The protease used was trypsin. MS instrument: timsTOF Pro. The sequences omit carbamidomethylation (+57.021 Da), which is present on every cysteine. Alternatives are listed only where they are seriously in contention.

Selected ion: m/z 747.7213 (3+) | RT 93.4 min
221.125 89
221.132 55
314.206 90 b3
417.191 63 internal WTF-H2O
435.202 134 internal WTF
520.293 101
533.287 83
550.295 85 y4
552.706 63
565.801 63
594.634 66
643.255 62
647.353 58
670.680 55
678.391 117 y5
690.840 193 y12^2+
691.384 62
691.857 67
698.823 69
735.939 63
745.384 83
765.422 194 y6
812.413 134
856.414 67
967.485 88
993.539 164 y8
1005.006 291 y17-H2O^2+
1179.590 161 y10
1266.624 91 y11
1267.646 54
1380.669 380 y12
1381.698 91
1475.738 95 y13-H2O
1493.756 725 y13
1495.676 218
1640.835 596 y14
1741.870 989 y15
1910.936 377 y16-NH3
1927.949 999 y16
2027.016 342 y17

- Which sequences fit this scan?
  TLVWTFINSDADLSKDFLR (almost certain, 99%)

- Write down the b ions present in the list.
  b3.